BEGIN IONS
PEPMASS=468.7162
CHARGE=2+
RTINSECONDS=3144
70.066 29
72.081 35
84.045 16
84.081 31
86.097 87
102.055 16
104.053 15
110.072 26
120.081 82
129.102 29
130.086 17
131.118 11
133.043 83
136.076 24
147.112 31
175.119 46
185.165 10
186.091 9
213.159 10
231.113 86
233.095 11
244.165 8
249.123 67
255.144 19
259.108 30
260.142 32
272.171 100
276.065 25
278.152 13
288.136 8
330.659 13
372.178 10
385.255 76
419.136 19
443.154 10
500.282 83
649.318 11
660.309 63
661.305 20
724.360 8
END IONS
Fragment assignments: 70.07 immonium P, 84.05 immonium E-H2O, 86.10 immonium L/I, 102.06 a(1), 120.08 immonium F, 133.04 immonium C(cam), 175.12 y(1), 249.12 a(2), 255.14 y(2)-NH3, 259.11 b(2)-H2O, 272.17 y(2), 276.07 internal-C[+57.0215]D, 330.66 y(5)++, 385.26 y(3), 419.14 b(3)-H2O, 500.28 y(4), 660.31 y(5)
ID: EFC[+57.0215]DLPR
Reliability: almost certain
Elemental formula: C40H61N11O13S
Theoretical neutral mass: 935.4171 Da
Error: +0.8 ppm
Matched intensity: 65%
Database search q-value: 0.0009
Precursor neutral mass: 935.418 Da
Residues the ladder does not order: E1-F2

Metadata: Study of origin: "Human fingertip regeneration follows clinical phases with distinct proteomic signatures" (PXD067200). The sample derives from Homo sapiens. Experimental condition: material: wound fluid; clinical group: fingertip amputation wound; treatment: silicone finger cap. The peptides result from digestion with trypsin. Mass spectrometer: Q Exactive HF.